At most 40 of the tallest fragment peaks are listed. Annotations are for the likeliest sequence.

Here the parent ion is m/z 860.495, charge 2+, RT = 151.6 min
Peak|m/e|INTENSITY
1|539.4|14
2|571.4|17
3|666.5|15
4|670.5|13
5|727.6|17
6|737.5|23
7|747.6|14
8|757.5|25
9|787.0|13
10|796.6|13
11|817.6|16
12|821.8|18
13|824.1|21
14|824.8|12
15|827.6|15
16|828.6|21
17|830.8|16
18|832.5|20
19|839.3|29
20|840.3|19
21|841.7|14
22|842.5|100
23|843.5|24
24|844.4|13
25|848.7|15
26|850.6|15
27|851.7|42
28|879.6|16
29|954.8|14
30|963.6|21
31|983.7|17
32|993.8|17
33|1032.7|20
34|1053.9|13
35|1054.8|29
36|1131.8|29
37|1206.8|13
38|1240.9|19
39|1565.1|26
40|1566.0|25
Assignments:
y_5: 571.4
y_6 +V: 670.5
y_7 +S: 757.5
y_9 +LL: 983.7
y_10 +A: 1054.8
y_12 +SV: 1240.9
b_4: 666.5
b_5 +A: 737.5
b_6 +L: 850.6
b_7 +L: 963.6
b_8-H2O: 1032.7
b_9-H2O: 1131.8
a_3: 539.4
p-H2O++: 851.7
Proposed peptides:
1. [TMT6plex]-SYSVALLSVPEAVR [99%]
Theoretical neutral mass: 1718.9770 Da
Explained intensity: 36%
Bonds covered: 7 of 13
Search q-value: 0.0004
Protein: Chondroitin sulfate proteoglycan 4 (Cspg4, Q8VHY0)
Residues: 2175-2188
Protein's organism: Mus musculus
Precursor neutral mass: 1718.975 Da
Order not shown by the fragments: S1-Y2, S3-V4, P10-R14

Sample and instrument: Species of origin: Mus musculus. Digestion: trypsin. These are CID spectra. Low-resolution MS/MS; allow 0.5 m/z on fragment masses.